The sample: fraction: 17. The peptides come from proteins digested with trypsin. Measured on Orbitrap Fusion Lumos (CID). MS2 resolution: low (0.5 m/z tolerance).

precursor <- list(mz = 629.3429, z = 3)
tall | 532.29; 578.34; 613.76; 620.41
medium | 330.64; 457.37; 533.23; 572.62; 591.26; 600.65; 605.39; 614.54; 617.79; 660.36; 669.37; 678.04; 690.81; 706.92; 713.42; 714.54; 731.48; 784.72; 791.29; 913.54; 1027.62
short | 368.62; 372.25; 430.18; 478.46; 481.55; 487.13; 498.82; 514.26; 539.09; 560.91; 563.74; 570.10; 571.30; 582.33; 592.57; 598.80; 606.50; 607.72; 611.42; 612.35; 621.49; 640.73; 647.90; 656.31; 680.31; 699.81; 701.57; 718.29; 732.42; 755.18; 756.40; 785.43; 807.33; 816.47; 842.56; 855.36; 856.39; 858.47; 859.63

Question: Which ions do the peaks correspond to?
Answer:
- y_4, 532.29
- y_5 +Q, 660.36
- y_6 +A, 731.48
- y_7^2 +Q, 430.18
- y_8^2 +N, 487.13
- b_6, 913.54
- b_7 +N, 1027.62
- b_8^2 +Q, 578.34
- b_9^2 +A, 613.76
- b_10^2 +Q, 678.04
- b_3-H2O, 582.33
- b_4 or y_6-H2O, 713.42
- y_4+i, 533.23
- y_6+i, 732.42

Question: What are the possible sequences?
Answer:
1. [+229.1629]-ALWLAENQAQPM[+15.9949]LR (99%)

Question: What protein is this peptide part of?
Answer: Protein scribble homolog (SCRIB, Q14160), residues 384 to 397.

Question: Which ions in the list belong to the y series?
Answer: y4, y5, y6, y7 and y8.

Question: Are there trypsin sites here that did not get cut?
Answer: Zero.

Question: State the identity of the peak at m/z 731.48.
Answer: m/z: 731.48 | Ion: y_6 | Description: the last 6 residues (AQPMLR), charge 1+